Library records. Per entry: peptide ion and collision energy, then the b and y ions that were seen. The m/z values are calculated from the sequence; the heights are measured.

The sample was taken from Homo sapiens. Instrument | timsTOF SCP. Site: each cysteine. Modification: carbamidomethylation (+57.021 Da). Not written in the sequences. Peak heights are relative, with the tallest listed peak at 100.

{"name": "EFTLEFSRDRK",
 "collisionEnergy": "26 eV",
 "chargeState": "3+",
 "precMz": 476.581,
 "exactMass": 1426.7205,
 "masses": [303.214,331.191,404.725,418.241,469.246,491.250,525.788,576.312,649.846],
 "heights": [32.3,29.9,33.3,47.8,100.0,9.0,48.3,37.3,54.7],
 "label": ["y2","y5++","y6++","y3","y7++","b4","y8++","y9++","y10++"]}

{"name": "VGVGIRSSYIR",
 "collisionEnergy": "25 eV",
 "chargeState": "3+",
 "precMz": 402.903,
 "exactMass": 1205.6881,
 "masses": [451.266,476.272,516.795,525.806,538.298,554.317,625.330,894.516],
 "heights": [8.9,29.3,22.8,46.7,17.4,100.0,20.8,15.1],
 "label": ["y3","y8++","b10++","y9++","y4","y10++","y5","y7"]}

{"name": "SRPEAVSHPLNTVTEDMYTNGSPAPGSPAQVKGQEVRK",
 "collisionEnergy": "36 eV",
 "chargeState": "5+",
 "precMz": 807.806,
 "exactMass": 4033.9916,
 "masses": [320.674,432.720,531.325,537.788,594.810,620.362,640.341,645.333,659.383,663.878,694.868,716.405,727.373,740.915,745.392,809.913,824.960,844.500,864.432,867.426,932.947,943.568,961.485,1004.532,1074.569,1239.717,1480.823],
 "heights": [30.4,41.6,17.4,94.4,35.4,31.1,26.1,31.1,21.7,40.4,46.6,11.8,15.5,73.3,29.2,68.3,100.0,13.0,38.5,31.7,55.3,5.6,11.8,13.7,20.5,11.2,26.1],
 "label": ["b6++","b8++","y4","b10++","b11++","y11++","b6","b12++","y5","y12++","b13++","y6","b7","y14++","b14++","b15++","y16++","y7","b8","b16++","b17++","y8","b9","y20++","b10","y11","y14"]}

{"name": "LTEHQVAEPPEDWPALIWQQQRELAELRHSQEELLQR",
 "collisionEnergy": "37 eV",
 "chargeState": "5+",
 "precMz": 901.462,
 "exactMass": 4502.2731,
 "masses": [503.254,609.299,658.388,704.886,708.367,779.405,815.381,908.447],
 "heights": [77.4,29.8,46.4,70.2,100.0,60.7,52.4,85.7],
 "label": ["b9++","b5","y5","y11++","b6","b7","b14++","b8"]}

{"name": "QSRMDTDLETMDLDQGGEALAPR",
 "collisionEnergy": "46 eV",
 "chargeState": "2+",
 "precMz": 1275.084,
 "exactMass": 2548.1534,
 "masses": [456.293,527.330,618.266,770.416,834.341,898.474],
 "heights": [100.0,71.8,48.7,30.8,64.1,55.1],
 "label": ["y4","y5","b5","y8","b7","y9"]}